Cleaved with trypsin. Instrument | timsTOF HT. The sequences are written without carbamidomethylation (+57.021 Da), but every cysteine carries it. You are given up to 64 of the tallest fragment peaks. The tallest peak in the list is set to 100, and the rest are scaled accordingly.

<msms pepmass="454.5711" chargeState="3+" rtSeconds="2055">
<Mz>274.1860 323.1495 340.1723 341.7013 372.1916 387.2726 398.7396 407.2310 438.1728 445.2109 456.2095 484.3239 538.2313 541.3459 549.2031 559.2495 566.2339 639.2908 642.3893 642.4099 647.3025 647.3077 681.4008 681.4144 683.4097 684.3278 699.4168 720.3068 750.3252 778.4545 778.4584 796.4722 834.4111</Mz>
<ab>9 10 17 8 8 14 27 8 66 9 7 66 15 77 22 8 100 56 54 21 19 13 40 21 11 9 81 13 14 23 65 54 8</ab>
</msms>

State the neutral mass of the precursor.
The m/z less the proton mass (1.00728), all multiplied by 3, is 1360.691 Da.

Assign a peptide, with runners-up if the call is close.
HGAGDQPGTGPLVR
P(correct): 99%
Could also be: none

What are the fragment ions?
274.1860 -> y2; 323.1495 -> b4; 341.7013 -> y7-NH3++; 387.2726 -> y3; 398.7396 -> y8++; 438.1728 -> b5; 484.3239 -> y4; 541.3459 -> y5; 549.2031 -> b6-NH3; 566.2339 -> b6; 642.3893 -> y6; 681.4008 -> y7-H2O; 699.4168 -> y7; 720.3068 -> b8; 778.4584 -> y8-H2O; 796.4722 -> y8

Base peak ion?
At m/z 566.2339: b6, corresponding to the first 6 residues (HGAGDQ), charge 1+.